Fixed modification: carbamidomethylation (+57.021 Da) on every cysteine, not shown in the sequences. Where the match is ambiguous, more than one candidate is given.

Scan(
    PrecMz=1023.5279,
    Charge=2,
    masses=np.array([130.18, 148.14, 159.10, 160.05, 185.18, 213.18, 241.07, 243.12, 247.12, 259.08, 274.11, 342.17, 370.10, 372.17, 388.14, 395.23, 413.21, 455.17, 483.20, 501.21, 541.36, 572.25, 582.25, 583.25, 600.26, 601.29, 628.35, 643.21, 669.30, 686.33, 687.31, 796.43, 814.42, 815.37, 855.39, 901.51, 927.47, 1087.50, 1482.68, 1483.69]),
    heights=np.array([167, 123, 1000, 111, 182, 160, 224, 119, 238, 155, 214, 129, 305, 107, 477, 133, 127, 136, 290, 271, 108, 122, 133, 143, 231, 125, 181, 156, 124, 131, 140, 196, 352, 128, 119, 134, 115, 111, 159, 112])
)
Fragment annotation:
- 148.14: y1
- 159.10: imm. W
- 241.07: b2-H2O
- 247.12: y2
- 259.08: b2
- 342.17: y3-H2O
- 370.10: b3-H2O
- 388.14: b3
- 483.20: b4-H2O
- 501.21: b4
- 572.25: a5
- 582.25: b5-H2O
- 583.25: b5-NH3
- 600.26: b5
- 669.30: b6-H2O
- 687.31: b6
- 855.39: b7-H2O
- 1482.68: b13-H2O
Top candidate: EEELVSWKPTLTSWIVE
Confidence: 0.90
Explained intensity: 57%
Bonds covered: 7 of 16
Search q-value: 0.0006
Protein: Nucleoside diphosphate kinase (ndk, Q116S1)
Species: Trichodesmium erythraeum
Neutral mass: 2045.041 Da

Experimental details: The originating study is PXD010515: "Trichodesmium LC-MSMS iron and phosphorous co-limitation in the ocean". Taxon: Trichodesmium erythraeum IMS101. Experimental condition: strain: IMS101. Proteolytic enzyme: trypsin. Mass spectrometer: Orbitrap Fusion. Fragments were measured at unit resolution, so match them within 0.5 m/z.